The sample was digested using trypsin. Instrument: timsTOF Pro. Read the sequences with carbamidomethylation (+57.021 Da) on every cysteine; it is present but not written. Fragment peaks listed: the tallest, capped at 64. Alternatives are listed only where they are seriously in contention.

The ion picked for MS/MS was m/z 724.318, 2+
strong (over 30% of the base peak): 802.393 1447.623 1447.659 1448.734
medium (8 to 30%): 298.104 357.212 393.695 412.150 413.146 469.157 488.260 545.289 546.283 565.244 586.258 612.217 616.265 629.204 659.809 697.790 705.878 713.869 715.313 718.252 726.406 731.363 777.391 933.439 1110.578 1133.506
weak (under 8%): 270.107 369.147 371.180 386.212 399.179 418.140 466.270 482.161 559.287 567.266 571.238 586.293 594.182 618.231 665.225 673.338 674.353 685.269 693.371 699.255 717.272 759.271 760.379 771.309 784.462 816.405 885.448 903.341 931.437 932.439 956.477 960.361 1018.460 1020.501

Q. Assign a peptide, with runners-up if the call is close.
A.
- EGENSEAWGGHFK | almost certain

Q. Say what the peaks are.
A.
  802.393 y7
  1447.623 parent
  731.363 y6
  715.313 parent-H2O++
  298.104 b3-H2O
  545.289 y5
  629.204 b6-NH3
  412.150 b4-H2O
  488.260 y4
  717.272 b7
  903.341 b8
  1018.460 y9
  699.255 b7-H2O
  960.361 b9
  931.437 y8